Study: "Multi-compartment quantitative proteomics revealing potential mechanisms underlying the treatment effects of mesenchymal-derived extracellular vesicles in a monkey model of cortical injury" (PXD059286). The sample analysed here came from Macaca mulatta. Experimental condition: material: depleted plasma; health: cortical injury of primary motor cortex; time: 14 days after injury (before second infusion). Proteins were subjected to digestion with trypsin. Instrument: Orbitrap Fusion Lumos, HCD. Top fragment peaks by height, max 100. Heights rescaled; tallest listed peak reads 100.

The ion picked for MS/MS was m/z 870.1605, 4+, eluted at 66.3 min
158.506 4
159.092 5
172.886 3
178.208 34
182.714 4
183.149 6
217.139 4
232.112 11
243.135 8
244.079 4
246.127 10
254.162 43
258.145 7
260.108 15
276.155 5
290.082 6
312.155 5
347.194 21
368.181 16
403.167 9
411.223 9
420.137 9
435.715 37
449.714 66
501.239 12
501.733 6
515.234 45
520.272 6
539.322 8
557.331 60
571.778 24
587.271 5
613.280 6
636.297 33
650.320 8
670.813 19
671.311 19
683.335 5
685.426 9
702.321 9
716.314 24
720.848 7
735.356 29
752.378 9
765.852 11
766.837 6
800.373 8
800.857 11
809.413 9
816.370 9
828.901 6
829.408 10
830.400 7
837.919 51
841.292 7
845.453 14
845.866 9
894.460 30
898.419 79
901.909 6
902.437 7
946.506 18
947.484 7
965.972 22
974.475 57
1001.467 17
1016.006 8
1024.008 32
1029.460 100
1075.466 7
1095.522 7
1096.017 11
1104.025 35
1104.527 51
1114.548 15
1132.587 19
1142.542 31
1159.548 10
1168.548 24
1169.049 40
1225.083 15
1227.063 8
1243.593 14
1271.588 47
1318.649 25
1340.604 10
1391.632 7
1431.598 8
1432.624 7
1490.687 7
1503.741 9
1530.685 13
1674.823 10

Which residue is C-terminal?
Lysine, i.e. K.

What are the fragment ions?
m/z 276.155: y(2)+ +EK
m/z 347.194: y(3)+ +A
m/z 557.331: y(5)+ +PI
m/z 685.426: y(6)+ +K
m/z 845.453: y(7)+ +C[Carbamidomethyl]
m/z 946.506: y(8)+ +T
m/z 1132.587: y(9)+ +W
m/z 1318.649: y(11)+ +GE
m/z 809.413: y(14)++ +NGK
m/z 1674.823: y(15)+ +G
m/z 837.919: y(15)++
m/z 894.460: y(16)++ +L
m/z 974.475: y(17)++ +C[Carbamidomethyl]
m/z 1024.008: y(18)++ +V
m/z 1104.025: y(19)++ +C[Carbamidomethyl]
m/z 1168.548: y(20)++ +E
m/z 1225.083: y(21)++ +L
m/z 254.162: b(2)+ +RP
m/z 735.356: b(7)+
m/z 368.181: b(7)++
m/z 898.419: b(8)+ +Y
m/z 449.714: b(8)++
m/z 1029.460: b(9)+ +M
m/z 515.234: b(9)++
m/z 1142.542: b(10)+ +L
m/z 571.778: b(10)++
m/z 1271.588: b(11)+ +E
m/z 636.297: b(11)++
m/z 716.314: b(12)++ +C[Carbamidomethyl]
m/z 1530.685: b(13)+ +V
m/z 765.852: b(13)++
m/z 845.866: b(14)++ +C[Carbamidomethyl]
m/z 258.145: y(2)-H2O+
m/z 539.322: y(5)-H2O+
m/z 829.408: y(15)-NH3++
m/z 965.972: y(17)-NH3++
m/z 1095.522: y(19)-NH3++
m/z 1159.548: y(20)-H2O++
m/z 1001.467: a(9)+
m/z 1114.548: a(10)+
m/z 1243.593: a(11)+
m/z 232.112: int C[Carbamidomethyl]V-CO
m/z 243.135: int LE
m/z 260.108: int C[Carbamidomethyl]V
m/z 290.082: int EC[Carbamidomethyl]
m/z 403.167: int LEC[Carbamidomethyl]
m/z 411.223: int PIAE
m/z 420.137: int C[Carbamidomethyl]VC[Carbamidomethyl]
m/z 159.092: imm W
m/z 1096.017: y(19)-NH3++ iso1
m/z 1104.527: y(19)++ iso1
m/z 1169.049: y(20)++ iso1

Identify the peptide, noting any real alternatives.
RPHETGGYMLEC[Carbamidomethyl]VC[Carbamidomethyl]LGNGKGEWTC[Carbamidomethyl]KPIAEK (secure)

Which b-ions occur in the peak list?
b2, b7, b8, b9, b10, b11, b12, b13 and b14.

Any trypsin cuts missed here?
1, namely after K19.